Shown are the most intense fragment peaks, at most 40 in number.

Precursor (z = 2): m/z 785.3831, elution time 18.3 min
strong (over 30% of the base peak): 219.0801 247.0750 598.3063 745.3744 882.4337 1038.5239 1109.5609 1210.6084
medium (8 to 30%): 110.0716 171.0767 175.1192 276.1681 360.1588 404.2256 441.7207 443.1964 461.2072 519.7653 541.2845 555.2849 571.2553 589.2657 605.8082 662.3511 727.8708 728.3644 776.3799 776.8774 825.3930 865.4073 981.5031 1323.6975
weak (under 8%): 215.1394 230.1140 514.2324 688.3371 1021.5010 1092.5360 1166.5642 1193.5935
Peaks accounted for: 882.4337 [y7]; 1038.5239 [y9]; 247.0750 [b2]; 745.3744 [y6]; 1210.6084 [y11]; 1109.5609 [y10]; 219.0801 [a2]; 598.3063 [y5]; 441.7207 [y7^2]; 605.8082 [y11^2]; 555.2849 [y10^2]; 360.1588 [b3]; 981.5031 [y8]; 443.1964 [b4-H2O]; 662.3511 [y12^2]; 776.8774 [p-NH3^2]; 519.7653 [y9^2]; 461.2072 [b4]; 175.1192 [y1]; 404.2256 [y3]; 589.2657 [b6]; 825.3930 [b8]; 541.2845 [y4]; 776.3799 [p-H2O^2]; 110.0716 [imm(H)]; 1323.6975 [y12]; 727.8708 [y13^2]; 865.4073 [y7-NH3]; 571.2553 [b6-H2O]; 276.1681 [y2]; 215.1394 [int(LT)]; 514.2324 [b5-H2O]; 1021.5010 [y9-NH3]; 1092.5360 [y10-NH3]; 1193.5935 [y11-NH3]; 688.3371 [b7]; 230.1140 [int(QT)]
Best hit: DMLTAGVHFGHQTR [0.99]
PTMs: none | Calculated monoisotopic mass: 1568.7518 Da | Matched intensity: 97% | Cleavages seen: 13 of 13 | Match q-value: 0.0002 | Protein: Small ribosomal subunit protein uS2 (rpsB, Q9KPV2) | Order not fixed by the main ion series: none

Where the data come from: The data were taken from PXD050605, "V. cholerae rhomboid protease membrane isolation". The sample was sourced from Vibrio cholerae O1 biovar El Tor str. N16961. Sample conditions: strain: N16961; material: membrane fraction; fraction: gel band 10. Protein digestion was performed with trypsin. The instrument used was Orbitrap Fusion Lumos.